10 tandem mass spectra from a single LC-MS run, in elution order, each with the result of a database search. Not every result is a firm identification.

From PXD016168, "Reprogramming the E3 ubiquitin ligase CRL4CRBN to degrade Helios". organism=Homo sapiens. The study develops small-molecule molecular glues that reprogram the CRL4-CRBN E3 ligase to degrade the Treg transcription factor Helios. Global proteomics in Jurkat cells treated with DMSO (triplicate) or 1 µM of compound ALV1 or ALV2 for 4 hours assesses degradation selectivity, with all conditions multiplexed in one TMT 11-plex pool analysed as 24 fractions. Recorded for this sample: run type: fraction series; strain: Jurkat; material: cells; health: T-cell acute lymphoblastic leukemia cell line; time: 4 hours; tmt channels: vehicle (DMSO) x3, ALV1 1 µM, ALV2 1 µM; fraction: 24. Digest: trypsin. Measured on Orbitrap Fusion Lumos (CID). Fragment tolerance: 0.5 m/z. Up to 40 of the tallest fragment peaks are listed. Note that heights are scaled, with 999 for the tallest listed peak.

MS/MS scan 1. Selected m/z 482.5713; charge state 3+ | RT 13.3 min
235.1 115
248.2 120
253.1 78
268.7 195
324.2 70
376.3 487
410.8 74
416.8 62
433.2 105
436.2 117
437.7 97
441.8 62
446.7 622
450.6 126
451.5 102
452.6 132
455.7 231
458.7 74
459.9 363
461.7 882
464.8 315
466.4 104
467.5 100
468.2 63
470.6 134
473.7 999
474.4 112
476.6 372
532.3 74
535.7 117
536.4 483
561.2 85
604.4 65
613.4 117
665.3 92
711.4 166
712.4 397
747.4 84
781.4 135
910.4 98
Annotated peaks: 376.3 = y1, 536.4 = y2, 476.6 = precursor-18^3+, 455.7 = b6^2+ or y5^2+, 268.7 = y2^2+, 781.4 = b5, 535.7 = b7^2+, 910.4 = b6, 665.3 = y3
Best candidate: (tmt)-GYSEDEC(cam)K(tmt) [almost certain, 99%]
Calculated mass: 1444.6910 Da
Error: +0.7 ppm
Explained intensity: 27%
Cleavages seen: 3 of 7
Protein's organism: Homo sapiens

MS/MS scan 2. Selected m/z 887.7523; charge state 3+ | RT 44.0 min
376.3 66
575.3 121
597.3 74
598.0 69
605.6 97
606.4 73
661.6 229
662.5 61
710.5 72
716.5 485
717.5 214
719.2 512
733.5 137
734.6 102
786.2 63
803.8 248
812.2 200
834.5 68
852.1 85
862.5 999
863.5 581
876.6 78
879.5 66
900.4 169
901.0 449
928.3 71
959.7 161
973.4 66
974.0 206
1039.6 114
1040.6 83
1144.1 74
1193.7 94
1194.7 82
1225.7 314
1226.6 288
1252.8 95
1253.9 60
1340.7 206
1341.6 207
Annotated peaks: 862.5 = b6, 863.5 = b6 M+1, 719.2 = b11^2+, 716.5 = y4, 1225.7 = y8, 1226.6 = y8 M+1, 803.8 = y11^2+, 661.6 = b10^2+, 717.5 = y4 M+1, 1341.6 = y9 M+1, 1340.7 = y9, 812.2 = b13^2+, 900.4 = y13^2+, 959.7 = b7, 733.5 = b5, 1039.6 = y6, 1193.7 = b9, 852.1 = y12^2+, 1040.6 = y6 M+1, 1194.7 = b9 M+1, 597.3 = b9^2+, 834.5 = a6, 973.4 = b15^2+, 879.5 = y5, 376.3 = y1
Best candidate: (tmt)-NNFGAEPPHQN(deam)GEC(cam)YPNEK(tmt) [almost certain, 98%]
Calculated mass: 2660.2331 Da
Error: +0.7 ppm
Explained intensity: 77%
Cleavages seen: 11 of 18
Protein's organism: Homo sapiens

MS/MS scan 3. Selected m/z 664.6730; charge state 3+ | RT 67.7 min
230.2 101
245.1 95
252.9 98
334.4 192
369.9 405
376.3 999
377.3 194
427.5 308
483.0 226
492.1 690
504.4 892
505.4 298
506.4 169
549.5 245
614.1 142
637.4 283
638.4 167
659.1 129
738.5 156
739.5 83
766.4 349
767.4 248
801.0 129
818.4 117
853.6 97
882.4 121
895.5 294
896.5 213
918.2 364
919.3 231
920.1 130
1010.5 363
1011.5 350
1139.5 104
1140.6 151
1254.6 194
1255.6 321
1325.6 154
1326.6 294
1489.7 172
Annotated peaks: 376.3 = y1, 492.1 = b7^2+, 1010.5 = y6, 766.4 = b5, 427.5 = b6^2+, 767.4 = y4, 483.0 = b7-18^2+, 896.5 = y5, 377.3 = y1 M+1, 638.4 = y3, 738.5 = a5, 614.1 = y8^2+, 659.1 = precursor-18^3+, 1139.5 = y7, 853.6 = b6
Best candidate: (tmt)-INHTASENEEFN(deam)K(tmt) [about even, 55%]; (tmt)-INHTASEN(deam)EEFNK(tmt) [less likely, 35%]; (tmt)-IN(deam)HTASENEEFNK(tmt) [less likely, 5%]
The fragments leave the site open.
Protein's organism: Homo sapiens

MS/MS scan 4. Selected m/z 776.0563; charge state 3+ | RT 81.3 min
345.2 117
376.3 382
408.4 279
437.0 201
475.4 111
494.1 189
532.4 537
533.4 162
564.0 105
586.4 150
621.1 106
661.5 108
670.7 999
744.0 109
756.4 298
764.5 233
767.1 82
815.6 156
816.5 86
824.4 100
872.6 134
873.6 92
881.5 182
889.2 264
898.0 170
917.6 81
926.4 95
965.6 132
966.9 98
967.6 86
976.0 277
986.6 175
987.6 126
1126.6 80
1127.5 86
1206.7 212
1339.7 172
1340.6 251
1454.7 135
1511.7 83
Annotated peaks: 670.7 = b9^2+, 532.4 = y3, 376.3 = y1, 756.4 = b11^2+, 408.4 = y6^2+, 889.2 = b14-18^2+, 1340.6 = b9, 437.0 = y7^2+, 494.1 = y8^2+, 986.6 = y8, 898.0 = b14^2+, 533.4 = y3 M+1, 815.6 = y6, 1454.7 = b10, 872.6 = y7, 987.6 = y8 M+1, 475.4 = y2, 661.5 = y4, 824.4 = b13-18^2+, 966.9 = b16-18^2+, 926.4 = b15^2+, 873.6 = y7 M+1, 816.5 = y6 M+1, 1127.5 = b7, 1511.7 = b11, 917.6 = b15-18^2+
Best candidate: (tmt)-Q(deam)NYDDNFNVNGPGEGVK(tmt) [less likely, 25%]; (tmt)-QNYDDNFNVN(deam)GPGEGVK(tmt) [less likely, 25%]; (tmt)-QN(deam)YDDNFNVNGPGEGVK(tmt) [less likely, 15%]; (tmt)-QNYDDN(deam)FNVNGPGEGVK(tmt) [less likely, 15%]

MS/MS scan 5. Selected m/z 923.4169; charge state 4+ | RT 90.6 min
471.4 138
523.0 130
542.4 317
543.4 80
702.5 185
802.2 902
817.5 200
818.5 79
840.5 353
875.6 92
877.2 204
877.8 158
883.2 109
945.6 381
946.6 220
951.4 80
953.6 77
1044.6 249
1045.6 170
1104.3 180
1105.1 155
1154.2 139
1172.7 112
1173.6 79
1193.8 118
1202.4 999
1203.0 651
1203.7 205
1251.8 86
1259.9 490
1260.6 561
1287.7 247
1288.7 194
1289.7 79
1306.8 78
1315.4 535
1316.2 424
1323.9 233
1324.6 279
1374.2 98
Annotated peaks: 1202.4 = y19^2+, 1259.9 = y20^2+, 945.6 = b6, 840.5 = y6, 542.4 = b3, 1044.6 = b7, 1287.7 = b9, 1323.9 = y21^2+, 946.6 = b6 M+1, 817.5 = b5, 1288.7 = b9 M+1, 702.5 = b4, 1104.3 = y17^2+, 1045.6 = b7 M+1, 471.4 = b2, 523.0 = b7^2+, 1172.7 = b8, 543.4 = b3 M+1, 818.5 = b5 M+1, 1173.6 = b8 M+1, 953.6 = y7
Best candidate: (tmt)-QLAC(cam)DQVQDPVC(cam)DTDHMEHNNLC(cam)TLYQR via the M+1 peak [highly likely, 85%]
Calculated mass: 3688.6330 Da
Explained intensity: 51%
Cleavages seen: 11 of 27
Protein's organism: Homo sapiens

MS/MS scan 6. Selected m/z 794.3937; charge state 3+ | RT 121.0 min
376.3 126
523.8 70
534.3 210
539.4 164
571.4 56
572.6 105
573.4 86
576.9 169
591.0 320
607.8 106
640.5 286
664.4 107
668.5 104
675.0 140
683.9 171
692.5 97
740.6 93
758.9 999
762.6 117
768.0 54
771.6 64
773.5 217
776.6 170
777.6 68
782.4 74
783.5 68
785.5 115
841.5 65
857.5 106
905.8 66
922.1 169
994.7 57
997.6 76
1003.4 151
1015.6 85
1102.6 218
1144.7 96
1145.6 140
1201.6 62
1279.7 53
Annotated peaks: -
Best candidate: unassigned

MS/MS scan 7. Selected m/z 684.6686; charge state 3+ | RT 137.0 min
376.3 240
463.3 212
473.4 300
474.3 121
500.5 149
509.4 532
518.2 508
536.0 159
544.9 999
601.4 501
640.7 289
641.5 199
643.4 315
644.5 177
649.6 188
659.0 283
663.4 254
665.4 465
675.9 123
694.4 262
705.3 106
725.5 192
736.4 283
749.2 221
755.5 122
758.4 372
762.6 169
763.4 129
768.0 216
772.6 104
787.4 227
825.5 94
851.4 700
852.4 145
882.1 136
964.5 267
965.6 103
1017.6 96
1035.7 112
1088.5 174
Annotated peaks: 544.9 = b9^2+, 851.4 = y7, 509.4 = b8^2+, 518.2 = y4, 601.4 = b10^2+, 665.4 = y5, 659.0 = b11^2+, 736.4 = y6, 964.5 = y8, 694.4 = b12^2+, 768.0 = b13^2+, 649.6 = y11^2+, 1088.5 = b9, 536.0 = b9-18^2+, 852.4 = y7 M+1, 882.1 = b15^2+, 755.5 = b6, 1035.7 = y9, 965.6 = y8 M+1, 1017.6 = b8, 825.5 = b14^2+
Best candidate: (tmt)-PAGSVNDM(ox)ALDAFDLDR [almost certain, 99%]
Calculated mass: 2050.9833 Da
Error: +0.3 ppm
Explained intensity: 62%
Cleavages seen: 9 of 16
Protein's organism: Homo sapiens

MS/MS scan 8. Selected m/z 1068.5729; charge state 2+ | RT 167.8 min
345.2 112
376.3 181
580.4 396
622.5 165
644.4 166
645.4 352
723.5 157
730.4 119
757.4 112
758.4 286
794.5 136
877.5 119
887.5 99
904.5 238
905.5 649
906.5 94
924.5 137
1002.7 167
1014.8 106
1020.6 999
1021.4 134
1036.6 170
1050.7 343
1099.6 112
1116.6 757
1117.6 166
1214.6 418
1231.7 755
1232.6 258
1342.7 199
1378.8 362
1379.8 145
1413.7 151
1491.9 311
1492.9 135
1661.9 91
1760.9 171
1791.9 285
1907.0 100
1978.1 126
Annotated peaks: 1020.6 = y7, 1116.6 = b8, 1231.7 = y9, 905.5 = b6, 1378.8 = y10, 645.4 = b4, 1491.9 = y11, 758.4 = b5, 1791.9 = y14, 1232.6 = y9 M+1, 1342.7 = b10, 376.3 = y1, 1760.9 = b14, 1002.7 = b7 or y7-18, 1117.6 = b8 M+1, 622.5 = y3, 723.5 = y4, 1413.7 = b11, 1379.8 = y10 M+1, 794.5 = y5, 1492.9 = y11 M+1, 877.5 = a6, 730.4 = a5, 1099.6 = b8-17, 345.2 = b1, 887.5 = b6-18, 1661.9 = b13
Best candidate: (tmt)-N(deam)EGNIFPNPEATFVK(tmt) [highly likely, 90%]; (tmt)-NEGN(deam)IFPNPEATFVK(tmt) [less likely, 5%]
The fragments leave the site open.
Calculated mass: 2135.1305 Da
Error: +0.4 ppm
Explained intensity: 75%
Cleavages seen: 10 of 14
Protein's organism: Homo sapiens

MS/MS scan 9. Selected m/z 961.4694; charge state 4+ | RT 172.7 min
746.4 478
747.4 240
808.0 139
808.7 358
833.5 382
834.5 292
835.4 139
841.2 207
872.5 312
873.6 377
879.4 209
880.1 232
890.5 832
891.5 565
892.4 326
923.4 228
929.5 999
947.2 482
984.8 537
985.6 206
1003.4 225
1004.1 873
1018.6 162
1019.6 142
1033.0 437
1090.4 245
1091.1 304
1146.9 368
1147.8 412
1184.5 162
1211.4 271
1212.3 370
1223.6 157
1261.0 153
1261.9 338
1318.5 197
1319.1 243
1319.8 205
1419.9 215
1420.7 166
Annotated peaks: 890.5 = y8, 891.5 = y8 M+1, 746.4 = y6, 833.5 = y7, 1146.9 = b20^2+, 1211.4 = b21^2+, 1090.4 = b19^2+ or y21-18^2+, 747.4 = y6 M+1, 1003.4 = y9, 1318.5 = b23^2+, 1018.6 = b7, 1261.0 = b22^2+
Best candidate: (tmt)-EMQVTEAPVTQEAVNGHGALEVDMALGSPEMDVR via the M+3 peak [about even, 55%]; (tmt)-EMQVTEAPVTQEAVN(deam)GHGALEVDMALGSPEMDVR via the M+2 peak [less likely, 30%]
The extra dalton could be deamidation or an isotope peak.
Protein's organism: Homo sapiens

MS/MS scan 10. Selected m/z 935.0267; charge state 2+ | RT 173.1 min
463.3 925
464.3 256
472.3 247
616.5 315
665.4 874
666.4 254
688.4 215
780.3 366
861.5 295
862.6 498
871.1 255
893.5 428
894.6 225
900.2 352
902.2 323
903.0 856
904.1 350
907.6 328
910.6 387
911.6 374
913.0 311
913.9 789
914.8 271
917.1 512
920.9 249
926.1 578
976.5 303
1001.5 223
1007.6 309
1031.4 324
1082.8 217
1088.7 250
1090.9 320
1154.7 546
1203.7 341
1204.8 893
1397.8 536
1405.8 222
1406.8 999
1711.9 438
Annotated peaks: 463.3 = y2, 665.4 = y4, 862.6 = b6, 893.5 = y6, 780.3 = y5, 1203.7 = b9, 616.5 = b4, 464.3 = y2 M+1, 666.4 = y4 M+1, 1088.7 = b8, 472.3 = b2, 894.6 = y6 M+1, 1405.8 = b11
Best candidate: (tmt)-LEGSVFLLDSDSK(tmt) via the M+1 peak [almost certain, 99%]
Calculated mass: 1867.0344 Da
Explained intensity: 31%
Cleavages seen: 7 of 12
Protein's organism: Homo sapiens